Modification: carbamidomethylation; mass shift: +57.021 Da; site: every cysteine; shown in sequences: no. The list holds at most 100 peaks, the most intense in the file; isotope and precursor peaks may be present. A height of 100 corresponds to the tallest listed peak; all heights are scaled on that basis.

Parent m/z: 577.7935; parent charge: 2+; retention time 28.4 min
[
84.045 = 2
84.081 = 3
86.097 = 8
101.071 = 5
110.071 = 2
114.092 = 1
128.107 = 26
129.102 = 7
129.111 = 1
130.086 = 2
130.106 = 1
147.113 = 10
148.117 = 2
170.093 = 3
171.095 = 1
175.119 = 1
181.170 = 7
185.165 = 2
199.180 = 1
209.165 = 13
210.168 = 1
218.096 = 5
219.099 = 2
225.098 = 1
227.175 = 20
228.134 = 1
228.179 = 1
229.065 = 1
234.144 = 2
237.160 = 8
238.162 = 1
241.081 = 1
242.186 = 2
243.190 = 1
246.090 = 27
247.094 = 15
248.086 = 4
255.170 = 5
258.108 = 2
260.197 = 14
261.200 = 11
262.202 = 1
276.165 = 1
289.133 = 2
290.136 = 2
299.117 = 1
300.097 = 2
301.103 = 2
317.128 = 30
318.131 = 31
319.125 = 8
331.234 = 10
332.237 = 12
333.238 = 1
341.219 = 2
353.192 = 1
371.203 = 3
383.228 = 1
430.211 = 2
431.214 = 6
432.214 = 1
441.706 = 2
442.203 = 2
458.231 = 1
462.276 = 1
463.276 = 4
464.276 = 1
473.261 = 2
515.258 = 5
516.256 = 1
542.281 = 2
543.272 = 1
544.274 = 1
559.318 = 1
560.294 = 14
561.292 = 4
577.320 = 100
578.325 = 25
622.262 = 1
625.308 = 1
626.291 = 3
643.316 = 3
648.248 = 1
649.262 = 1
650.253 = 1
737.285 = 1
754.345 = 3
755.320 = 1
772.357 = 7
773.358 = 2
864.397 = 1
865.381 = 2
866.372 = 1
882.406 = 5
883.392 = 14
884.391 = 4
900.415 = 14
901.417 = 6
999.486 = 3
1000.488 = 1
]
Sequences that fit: {"(+42.01)-LVQEQGSHSK": "likely, 80%"}
Observed mass: 1153.572 Da
Fragment ions: a1 = 128.107, a2 = 227.175, y8 = 900.415, y8-NH3 = 883.392, y1 = 147.113, b2-H2O = 237.160, L/I immonium = 86.097, y7 = 772.357, y1-H2O = 129.102, y8 iso1 = 901.417, y8-H2O = 882.406, b2 = 255.170, y5 = 515.258, Q immonium = 101.071, y8-NH3 iso1 = 884.391, y3 = 371.203, y6 = 643.316, y7-H2O = 754.345, K-NH3 immonium = 84.081, y6-NH3 = 626.291, y9 = 999.486, y1-NH3 = 130.086, y8-NH3^2 = 442.203, y1 iso1 = 148.117, y7 iso1 = 773.358, y2 = 234.144, E-H2O immonium = 84.045, H immonium = 110.071, y8-H2O^2 = 441.706, b3 = 383.228, a2 iso1 = 228.179, y1-H2O iso1 = 130.106, y9 iso1 = 1000.488, y6-H2O = 625.308, a1 iso1 = 129.111, y4 = 458.231, b2-H2O iso1 = 238.162, y3-H2O = 353.192

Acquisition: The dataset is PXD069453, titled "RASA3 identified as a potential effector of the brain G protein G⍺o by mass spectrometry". The sample analysed here came from Mus musculus. Experimental condition: material: whole brain lysate immunoprecipitate; treatment: anti-Gαo IP, GTPγS; dose: 100 µM nucleotide; extract: gel plug in-gel tryptic digest. Proteolysis was carried out with trypsin. Spectra from Q Exactive Plus.